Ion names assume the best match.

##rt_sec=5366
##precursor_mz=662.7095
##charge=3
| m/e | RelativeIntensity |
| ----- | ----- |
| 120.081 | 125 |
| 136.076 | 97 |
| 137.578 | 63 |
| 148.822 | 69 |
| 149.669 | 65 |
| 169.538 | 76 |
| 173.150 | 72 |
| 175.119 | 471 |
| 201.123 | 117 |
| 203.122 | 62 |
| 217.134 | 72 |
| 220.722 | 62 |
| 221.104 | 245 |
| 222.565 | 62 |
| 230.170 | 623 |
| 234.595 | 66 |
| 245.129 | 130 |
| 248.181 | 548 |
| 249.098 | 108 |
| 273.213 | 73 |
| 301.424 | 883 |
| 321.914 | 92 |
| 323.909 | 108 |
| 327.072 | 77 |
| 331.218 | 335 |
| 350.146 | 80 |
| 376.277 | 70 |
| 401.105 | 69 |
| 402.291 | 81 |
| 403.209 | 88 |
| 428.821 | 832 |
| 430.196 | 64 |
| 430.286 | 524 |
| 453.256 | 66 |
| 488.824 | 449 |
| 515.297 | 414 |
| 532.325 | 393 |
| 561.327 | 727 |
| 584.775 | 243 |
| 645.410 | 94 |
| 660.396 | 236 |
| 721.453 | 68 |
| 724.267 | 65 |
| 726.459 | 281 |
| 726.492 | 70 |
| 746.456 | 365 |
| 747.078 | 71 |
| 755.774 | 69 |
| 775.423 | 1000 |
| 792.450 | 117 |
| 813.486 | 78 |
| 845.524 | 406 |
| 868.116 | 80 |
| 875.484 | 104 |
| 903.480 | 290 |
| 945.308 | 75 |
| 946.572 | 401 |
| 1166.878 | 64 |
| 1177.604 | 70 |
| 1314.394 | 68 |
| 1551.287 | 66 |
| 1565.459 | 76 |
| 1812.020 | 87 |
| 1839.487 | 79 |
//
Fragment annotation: y1 +R 175.119, y4 +PFL 532.325, y5 +L 645.410, y6 +T 746.456, y7 +V 845.524, y8 +T 946.572, b1 +(tmt)-T 331.218, b2 +V 430.286, b3 +M 561.327, b4 +V 660.396, b5 +D 775.423, b6 +Q 903.480, y4-NH3 515.297, a2 402.291, a6 875.484, TV internal 201.123, PF-CO internal 217.134, PF internal 245.129, F immonium 120.081, whole tag 230.170
Peptide call: (tmt)-TVMVDQHTVTLPFLR
Posterior probability: 99%
Elemental formula: C87[13C]4H149N22[15N]O24S; Calculated mass: 1985.0971 Da; Bond coverage: 12 of 14; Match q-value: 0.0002; Species: Mus musculus; Order not shown by the fragments: P12-L14

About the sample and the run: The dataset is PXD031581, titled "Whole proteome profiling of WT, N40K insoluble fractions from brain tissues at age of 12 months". The sample originates from Mus musculus. Experimental condition: run type: fraction series; material: hippocampus; time: 12 months of age; extract: RIPA-insoluble fraction (8 M urea, 2% SDS); tmt mix: wild type and N40K transgenic; fraction: 25. Proteins were subjected to digestion with trypsin. Spectra from Q Exactive HF, fragmentation method HCD.